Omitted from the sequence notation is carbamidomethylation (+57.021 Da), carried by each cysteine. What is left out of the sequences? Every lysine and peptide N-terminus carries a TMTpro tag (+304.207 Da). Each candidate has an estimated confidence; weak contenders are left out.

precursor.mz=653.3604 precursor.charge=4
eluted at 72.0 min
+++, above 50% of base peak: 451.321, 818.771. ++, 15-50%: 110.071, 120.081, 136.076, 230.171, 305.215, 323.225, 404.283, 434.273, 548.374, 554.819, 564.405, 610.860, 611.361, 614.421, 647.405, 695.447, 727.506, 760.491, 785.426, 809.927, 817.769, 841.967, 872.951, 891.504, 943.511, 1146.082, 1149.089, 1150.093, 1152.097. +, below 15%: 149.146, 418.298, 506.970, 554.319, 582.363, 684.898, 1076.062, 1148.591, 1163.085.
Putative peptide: RPPSAFFLFCSEYRPK
Reliability: fairly confident
Calculated mass: 2609.4074 Da
Error: +2.0 ppm
Explained intensity: 23%
Backbone bonds with an ion: 5 of 15
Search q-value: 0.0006
Protein: High mobility group protein B1 (Hmgb1, P63158)
Location: 97-112
Organism: Mus musculus
Neutral mass: 2609.412 Da
Ions assigned:
120.081: imm F
136.076: imm Y
305.215: cleaved tag
434.273: y4++
451.321: y1
548.374: y2
554.319: b7++
610.860: b8++
611.361: b8++ M+1

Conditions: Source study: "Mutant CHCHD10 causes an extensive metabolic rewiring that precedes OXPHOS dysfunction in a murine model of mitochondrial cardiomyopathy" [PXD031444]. The sample material stems from Mus musculus. Sample conditions: material: heart. The sample was digested using trypsin. Acquisition details: instrument Orbitrap Fusion Lumos, fragmentation HCD.